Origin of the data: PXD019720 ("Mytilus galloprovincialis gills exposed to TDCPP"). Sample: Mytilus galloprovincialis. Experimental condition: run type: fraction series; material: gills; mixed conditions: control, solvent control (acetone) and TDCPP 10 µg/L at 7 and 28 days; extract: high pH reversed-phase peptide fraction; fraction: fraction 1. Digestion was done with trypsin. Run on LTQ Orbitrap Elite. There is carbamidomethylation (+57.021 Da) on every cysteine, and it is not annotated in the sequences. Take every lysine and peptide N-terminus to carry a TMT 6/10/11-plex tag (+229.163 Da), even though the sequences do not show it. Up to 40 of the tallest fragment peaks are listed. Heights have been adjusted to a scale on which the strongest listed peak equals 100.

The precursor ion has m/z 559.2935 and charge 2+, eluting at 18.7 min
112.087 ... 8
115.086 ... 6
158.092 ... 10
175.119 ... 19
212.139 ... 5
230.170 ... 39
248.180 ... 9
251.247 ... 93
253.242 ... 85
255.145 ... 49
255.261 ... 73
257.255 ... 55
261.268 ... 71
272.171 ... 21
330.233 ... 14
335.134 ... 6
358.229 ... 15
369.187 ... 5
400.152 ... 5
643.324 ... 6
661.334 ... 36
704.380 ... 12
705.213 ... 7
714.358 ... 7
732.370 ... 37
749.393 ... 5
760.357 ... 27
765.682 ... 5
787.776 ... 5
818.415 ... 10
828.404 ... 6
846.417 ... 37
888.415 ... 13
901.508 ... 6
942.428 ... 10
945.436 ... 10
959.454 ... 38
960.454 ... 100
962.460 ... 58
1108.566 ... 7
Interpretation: QSDTANPR, 0.98
PTMs: only the fixed ones; Monoisotopic mass: 1116.5726 Da; Cleavages seen: 5 of 7; Measured neutral mass: 1116.572 Da; Order not shown by the fragments: S2-T4
Peaks accounted for: 175.119: y1 | 272.171: y2 | 760.357: y7 | 358.229: b1 | 661.334: b4 | 732.370: b5 | 846.417: b6 | 158.092: y1-NH3 | 255.145: y2-NH3 | 369.187: y3-NH3 | 643.324: b4-H2O | 714.358: b5-H2O | 828.404: b6-H2O | 330.233: a1 | 704.380: a5 | 818.415: a6 | 112.087: immonium R-NH3 | 230.170: whole tag